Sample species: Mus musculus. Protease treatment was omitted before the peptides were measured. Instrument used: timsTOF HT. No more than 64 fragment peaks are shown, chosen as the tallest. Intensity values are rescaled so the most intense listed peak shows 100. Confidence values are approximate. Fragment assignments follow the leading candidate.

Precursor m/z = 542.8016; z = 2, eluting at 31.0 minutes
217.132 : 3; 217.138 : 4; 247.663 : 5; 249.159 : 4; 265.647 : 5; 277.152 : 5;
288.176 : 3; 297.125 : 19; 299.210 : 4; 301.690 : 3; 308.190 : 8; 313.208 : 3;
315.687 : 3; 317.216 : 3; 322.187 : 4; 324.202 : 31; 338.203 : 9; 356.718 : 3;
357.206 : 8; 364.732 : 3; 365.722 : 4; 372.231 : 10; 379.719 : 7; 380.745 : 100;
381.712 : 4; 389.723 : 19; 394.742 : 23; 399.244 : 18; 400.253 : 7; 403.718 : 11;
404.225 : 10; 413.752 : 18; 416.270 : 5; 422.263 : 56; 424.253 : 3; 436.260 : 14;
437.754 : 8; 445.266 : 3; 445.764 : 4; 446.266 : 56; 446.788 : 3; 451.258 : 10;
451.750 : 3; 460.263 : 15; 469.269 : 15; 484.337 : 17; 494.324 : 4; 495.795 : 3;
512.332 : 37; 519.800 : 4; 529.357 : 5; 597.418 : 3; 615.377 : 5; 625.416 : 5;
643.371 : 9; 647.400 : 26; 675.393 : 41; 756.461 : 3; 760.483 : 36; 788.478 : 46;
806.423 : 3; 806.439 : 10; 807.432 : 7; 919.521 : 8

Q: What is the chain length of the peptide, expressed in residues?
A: The peptide has 9 residues.

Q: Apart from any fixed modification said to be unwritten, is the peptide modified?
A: The answer is no.

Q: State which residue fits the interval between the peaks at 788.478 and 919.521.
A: Peak-to-peak difference 131.043; matches methionine (M), residue mass 131.040.

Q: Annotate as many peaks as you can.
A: 297.125 y2; 399.244 b4; 512.332 b5; 675.393 b6; 338.203 b6^2; 788.478 b7; 394.742 b7^2; 919.521 b8; 460.263 b8^2; 494.324 b5-18; 247.663 b5-18^2; 451.258 b8-18^2; 451.750 b8-17^2; 484.337 a5; 647.400 a6; 760.483 a7; 299.210 int(GKL)

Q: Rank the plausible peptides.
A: RGGKLYLMF
Assignment confidence: 0.98